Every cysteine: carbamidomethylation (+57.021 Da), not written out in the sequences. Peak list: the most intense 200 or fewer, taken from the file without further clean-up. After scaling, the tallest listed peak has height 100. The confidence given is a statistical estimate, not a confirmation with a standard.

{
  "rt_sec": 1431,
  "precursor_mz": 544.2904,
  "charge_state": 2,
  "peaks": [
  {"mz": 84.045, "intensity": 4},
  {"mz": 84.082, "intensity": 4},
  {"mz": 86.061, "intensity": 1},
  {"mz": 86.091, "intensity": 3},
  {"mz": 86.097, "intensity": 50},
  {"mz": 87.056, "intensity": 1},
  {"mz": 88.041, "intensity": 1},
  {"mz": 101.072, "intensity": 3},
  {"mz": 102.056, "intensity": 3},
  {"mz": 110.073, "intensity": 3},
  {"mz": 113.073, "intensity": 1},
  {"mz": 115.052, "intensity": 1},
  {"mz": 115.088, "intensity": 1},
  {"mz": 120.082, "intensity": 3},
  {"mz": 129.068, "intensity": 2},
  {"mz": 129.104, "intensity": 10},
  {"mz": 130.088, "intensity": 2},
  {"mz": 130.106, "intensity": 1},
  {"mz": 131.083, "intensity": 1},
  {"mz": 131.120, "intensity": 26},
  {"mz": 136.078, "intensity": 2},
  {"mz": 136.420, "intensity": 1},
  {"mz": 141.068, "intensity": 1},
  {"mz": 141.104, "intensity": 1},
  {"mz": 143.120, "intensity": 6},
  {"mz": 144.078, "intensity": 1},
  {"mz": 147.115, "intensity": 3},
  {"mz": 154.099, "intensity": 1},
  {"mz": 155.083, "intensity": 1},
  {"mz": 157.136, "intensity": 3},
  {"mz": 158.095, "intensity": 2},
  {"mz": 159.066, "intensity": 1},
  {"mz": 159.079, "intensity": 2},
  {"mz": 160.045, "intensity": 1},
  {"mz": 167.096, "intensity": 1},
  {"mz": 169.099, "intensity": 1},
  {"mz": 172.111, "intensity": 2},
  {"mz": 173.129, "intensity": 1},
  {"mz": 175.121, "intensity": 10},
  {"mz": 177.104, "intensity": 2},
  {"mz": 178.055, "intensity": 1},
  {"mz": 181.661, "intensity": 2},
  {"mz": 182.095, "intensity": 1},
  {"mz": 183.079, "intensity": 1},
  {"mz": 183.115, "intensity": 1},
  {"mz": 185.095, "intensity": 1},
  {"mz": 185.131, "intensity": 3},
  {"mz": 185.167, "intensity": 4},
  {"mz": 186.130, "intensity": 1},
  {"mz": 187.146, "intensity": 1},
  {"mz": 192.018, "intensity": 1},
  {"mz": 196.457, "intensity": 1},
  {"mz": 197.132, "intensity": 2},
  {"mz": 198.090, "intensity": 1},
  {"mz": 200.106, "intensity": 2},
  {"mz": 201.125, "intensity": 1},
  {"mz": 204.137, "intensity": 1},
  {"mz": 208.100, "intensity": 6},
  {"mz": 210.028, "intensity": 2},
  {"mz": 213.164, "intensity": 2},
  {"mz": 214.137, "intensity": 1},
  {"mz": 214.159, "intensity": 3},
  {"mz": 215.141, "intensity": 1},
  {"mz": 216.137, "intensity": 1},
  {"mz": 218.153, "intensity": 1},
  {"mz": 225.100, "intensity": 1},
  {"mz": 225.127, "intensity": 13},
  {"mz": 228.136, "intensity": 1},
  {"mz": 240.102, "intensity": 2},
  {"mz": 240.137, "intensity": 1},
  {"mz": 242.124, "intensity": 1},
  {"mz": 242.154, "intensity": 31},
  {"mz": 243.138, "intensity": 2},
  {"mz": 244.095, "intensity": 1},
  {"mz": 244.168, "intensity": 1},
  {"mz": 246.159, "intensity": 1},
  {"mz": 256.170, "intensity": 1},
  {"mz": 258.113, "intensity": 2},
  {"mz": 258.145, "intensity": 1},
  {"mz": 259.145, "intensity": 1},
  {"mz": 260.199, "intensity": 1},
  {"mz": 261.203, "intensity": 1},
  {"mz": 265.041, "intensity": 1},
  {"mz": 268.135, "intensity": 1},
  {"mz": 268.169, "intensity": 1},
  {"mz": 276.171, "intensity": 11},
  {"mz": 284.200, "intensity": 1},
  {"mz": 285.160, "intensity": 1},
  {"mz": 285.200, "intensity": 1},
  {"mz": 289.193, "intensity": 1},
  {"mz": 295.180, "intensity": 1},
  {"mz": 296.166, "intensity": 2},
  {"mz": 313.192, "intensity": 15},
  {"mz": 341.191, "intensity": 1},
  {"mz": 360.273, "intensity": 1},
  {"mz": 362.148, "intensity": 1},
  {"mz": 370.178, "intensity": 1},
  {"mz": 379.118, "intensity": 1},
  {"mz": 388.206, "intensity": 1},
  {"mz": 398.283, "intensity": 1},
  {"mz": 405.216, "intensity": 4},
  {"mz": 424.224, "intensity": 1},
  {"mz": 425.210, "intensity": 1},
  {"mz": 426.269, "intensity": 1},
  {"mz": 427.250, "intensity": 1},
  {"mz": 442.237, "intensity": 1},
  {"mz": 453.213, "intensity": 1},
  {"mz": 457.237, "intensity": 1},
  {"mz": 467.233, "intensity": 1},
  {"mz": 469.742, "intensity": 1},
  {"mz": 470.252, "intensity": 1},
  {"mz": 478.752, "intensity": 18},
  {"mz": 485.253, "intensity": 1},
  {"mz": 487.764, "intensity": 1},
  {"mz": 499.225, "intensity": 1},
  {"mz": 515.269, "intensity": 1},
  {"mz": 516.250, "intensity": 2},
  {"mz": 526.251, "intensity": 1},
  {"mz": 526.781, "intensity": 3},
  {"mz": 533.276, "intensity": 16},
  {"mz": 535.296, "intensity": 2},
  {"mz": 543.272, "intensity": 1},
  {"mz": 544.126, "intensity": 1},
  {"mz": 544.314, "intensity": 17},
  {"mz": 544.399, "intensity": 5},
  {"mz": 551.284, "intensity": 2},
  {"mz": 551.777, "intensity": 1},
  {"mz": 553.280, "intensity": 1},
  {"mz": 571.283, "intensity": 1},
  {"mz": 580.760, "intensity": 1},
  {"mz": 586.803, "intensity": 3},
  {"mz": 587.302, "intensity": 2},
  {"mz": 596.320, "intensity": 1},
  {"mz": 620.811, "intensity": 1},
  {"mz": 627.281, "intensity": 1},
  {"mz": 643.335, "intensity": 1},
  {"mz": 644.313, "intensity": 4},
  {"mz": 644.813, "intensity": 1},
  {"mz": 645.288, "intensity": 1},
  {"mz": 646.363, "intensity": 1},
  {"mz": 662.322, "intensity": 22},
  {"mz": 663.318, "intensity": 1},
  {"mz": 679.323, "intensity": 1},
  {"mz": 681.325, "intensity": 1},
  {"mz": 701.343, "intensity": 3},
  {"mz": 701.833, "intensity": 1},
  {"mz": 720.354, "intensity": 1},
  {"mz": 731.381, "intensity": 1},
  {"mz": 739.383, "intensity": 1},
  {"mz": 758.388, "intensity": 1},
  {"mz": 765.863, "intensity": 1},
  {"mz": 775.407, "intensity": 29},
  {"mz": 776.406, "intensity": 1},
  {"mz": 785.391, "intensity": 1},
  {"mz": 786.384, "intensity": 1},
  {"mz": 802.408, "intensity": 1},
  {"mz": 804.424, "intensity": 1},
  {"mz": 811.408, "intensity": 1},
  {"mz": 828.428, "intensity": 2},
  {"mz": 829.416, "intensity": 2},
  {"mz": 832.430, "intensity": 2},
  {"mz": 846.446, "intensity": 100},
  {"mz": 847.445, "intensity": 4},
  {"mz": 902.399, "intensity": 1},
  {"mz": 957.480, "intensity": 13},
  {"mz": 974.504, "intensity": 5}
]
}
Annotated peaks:
mz,ion
175.121,y1 +R
276.171,y2 +T
405.216,y3 +E
533.276,y4 +Q
662.322,y5 +E
775.407,y6 +L
388.206,y6²⁺
846.446,y7 +A
974.504,y8 +Q
242.154,b2 +LQ
313.192,b3 +A
158.095,y1-NH3
259.145,y2-NH3
515.269,y4-H2O
516.250,y4-NH3
644.313,y5-H2O
645.288,y5-NH3
828.428,y7-H2O
829.416,y7-NH3
957.480,y8-NH3
478.752,y8-H2O²⁺
225.127,b2-NH3
295.180,b3-H2O
296.166,b3-NH3
214.159,a2
285.200,a3
535.296,parent-H2O²⁺
157.136,int. AL-CO
172.111,int. QA-CO
185.131,int. AL
200.106,int. QA
215.141,int. LE-CO
240.102,int. EQ-H2O
243.138,int. LE
258.113,int. EQ
442.237,int. QALE
84.045,immonium E-H2O
86.097,immonium L/I
101.072,immonium Q
102.056,immonium E
776.406,y6 13C
847.445,y7 13C
Peptide call: LQALEQETR - 99%
Elemental formula: C45H78N14O17 | Monoisotopic mass: 1086.5669 Da | Mass error: -0.6 ppm | Bonds covered: 8 of 8 | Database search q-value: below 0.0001 | Protein match: Periplakin (Ppl, Q9R269) | Location: 976-984 | Precursor neutral mass: 1086.566 Da | Residues the ladder does not order: none

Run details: The material is from Mus musculus. Sample details: material: keratinocytes; genotype: Cre-inducible TurboID-MAP3K1 transgenic. Proteins were digested with trypsin. For these measurements the instrument was Orbitrap Eclipse and fragmentation was done by HCD.